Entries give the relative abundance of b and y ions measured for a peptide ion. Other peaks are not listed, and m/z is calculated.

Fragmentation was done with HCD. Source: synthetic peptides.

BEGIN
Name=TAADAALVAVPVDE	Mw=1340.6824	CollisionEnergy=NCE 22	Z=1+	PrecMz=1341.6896
m/z (Th),int,assignment
430.193,1,b5
459.209,12,y4
501.230,7,b6
558.277,6,y5
614.314,20,b7
629.314,2,y6
713.383,42,b8
728.383,4,y7
784.420,100,b9
841.467,2,y8
883.488,89,b10
980.541,1,b11
END

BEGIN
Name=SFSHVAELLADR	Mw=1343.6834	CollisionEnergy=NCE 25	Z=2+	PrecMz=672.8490
m/z (Th),int,assignment
175.119,12,y1
235.108,3,b2
290.146,4,y2
361.183,11,y3
459.199,29,b4
474.267,4,y4
512.283,40,y9++
555.799,62,y10++
558.267,52,b5
587.351,11,y5
629.304,17,b6
716.394,18,y6
758.347,9,b7
787.431,100,y7
871.431,4,b8
886.499,49,y8
984.515,4,b9
1023.558,4,y9
1110.590,11,y10
1170.579,4,b11
END

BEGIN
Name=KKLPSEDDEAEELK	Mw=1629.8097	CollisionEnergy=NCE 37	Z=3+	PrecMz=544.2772
m/z (Th),int,assignment
129.102,75,b2++
147.113,57,y1
234.171,1,b4++
257.197,14,b2
260.197,79,y2
277.687,3,b5++
295.163,2,y5++
342.208,5,b6++
370.281,38,b3
389.239,30,y3
399.721,8,b7++
457.235,13,b8++
467.334,2,b4
518.282,48,y4
521.756,5,b9++
554.366,5,b5
557.275,3,b10++
589.319,100,y5
621.796,4,b11++
631.275,14,y11++
683.409,7,b6
686.317,1,b12++
687.817,1,y12++
718.362,39,y6
751.865,1,y13++
798.436,4,b7
833.389,36,y7
913.463,6,b8
948.416,36,y8
1042.505,4,b9
1077.458,8,y9
1113.542,3,b10
1164.490,10,y10
1242.585,2,b11
1261.543,3,y11
END

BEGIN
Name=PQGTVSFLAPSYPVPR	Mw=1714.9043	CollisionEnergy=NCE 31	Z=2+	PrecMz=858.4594
m/z (Th),int,assignment
226.119,49,b2
272.172,10,y2
283.140,22,b3
384.188,22,b4
468.293,18,y4
483.256,15,b5
570.288,6,b6
631.356,3,y5
717.357,5,b7
718.388,4,y6
815.441,100,y7
830.441,6,b8
886.478,62,y8
901.478,8,b9
999.562,40,y9
1146.631,24,y10
1233.663,62,y11
1332.731,17,y12
1433.779,5,y13
1490.800,28,y14
1618.859,2,y15
END